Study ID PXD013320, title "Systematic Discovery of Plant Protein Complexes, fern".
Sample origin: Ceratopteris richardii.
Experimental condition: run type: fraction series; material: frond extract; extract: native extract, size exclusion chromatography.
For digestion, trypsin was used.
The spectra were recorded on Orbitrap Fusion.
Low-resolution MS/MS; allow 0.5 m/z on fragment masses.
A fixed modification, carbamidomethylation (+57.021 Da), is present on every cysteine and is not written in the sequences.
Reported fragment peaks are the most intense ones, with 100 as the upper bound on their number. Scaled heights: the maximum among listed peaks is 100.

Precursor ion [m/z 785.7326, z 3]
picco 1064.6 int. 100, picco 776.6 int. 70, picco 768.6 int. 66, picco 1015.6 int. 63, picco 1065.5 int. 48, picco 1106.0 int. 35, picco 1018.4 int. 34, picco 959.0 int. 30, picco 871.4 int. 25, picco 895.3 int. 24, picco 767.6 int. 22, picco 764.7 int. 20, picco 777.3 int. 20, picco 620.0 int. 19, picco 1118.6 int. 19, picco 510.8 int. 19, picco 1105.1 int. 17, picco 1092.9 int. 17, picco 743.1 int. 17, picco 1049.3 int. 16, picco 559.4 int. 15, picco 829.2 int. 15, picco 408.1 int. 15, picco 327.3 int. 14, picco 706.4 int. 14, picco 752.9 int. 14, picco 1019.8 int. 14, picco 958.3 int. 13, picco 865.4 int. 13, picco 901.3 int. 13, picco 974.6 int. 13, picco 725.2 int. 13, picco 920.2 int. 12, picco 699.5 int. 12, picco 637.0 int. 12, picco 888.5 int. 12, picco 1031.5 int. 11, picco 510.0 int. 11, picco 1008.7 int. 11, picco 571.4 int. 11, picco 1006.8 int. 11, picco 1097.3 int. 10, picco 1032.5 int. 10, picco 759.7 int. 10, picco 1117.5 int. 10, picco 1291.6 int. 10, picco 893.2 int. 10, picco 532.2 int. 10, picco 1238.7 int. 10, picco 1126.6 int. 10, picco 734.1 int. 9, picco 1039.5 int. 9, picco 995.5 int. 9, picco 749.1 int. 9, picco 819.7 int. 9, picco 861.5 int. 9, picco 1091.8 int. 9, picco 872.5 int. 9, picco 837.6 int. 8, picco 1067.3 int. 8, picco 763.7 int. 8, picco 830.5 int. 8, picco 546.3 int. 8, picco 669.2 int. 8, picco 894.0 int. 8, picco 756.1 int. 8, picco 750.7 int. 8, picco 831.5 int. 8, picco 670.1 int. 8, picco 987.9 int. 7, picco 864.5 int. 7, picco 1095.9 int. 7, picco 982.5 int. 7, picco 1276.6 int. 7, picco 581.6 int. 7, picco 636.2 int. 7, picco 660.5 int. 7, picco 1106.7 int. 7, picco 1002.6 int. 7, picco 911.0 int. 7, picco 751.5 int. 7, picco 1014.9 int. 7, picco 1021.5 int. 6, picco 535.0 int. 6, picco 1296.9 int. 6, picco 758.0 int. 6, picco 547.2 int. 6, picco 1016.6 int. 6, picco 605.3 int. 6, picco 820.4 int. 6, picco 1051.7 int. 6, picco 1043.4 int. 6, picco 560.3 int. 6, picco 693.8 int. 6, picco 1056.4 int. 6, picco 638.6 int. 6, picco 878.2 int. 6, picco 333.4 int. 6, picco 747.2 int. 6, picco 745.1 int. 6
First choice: NIVLSTVHNIFVM(+15.99)GDQYNFK
ID confidence: 99%
Lower-ranked matches: none
PTMs: oxidation on M13; Formula: C107H163N27O31S; Precursor error: +1.3 ppm; Intensity explained: 28%; Bond coverage: 12 of 19; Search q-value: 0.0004; Precursor neutral mass: 2354.176 Da
Ions assigned:
- b3, 327.3
- y3 or y6^2+, 408.1
- b10^2+, 546.3
- y9^2+, 559.4
- y4, 571.4
- b11^2+, 620.0
- y5 or a7, 699.5
- b13-H2O^2+, 734.1
- b13^2+, 743.1
- b15^2+, 829.2
- y7, 871.4
- y7 isotope, 872.5
- b16^2+, 893.2
- y16^2+, 958.3
- b17^2+, 974.6
- y8, 1018.4
- b18^2+, 1031.5
- y18^2+, 1064.6
- b10, 1091.8
- b19^2+, 1105.1
- y9, 1117.5
- b11, 1238.7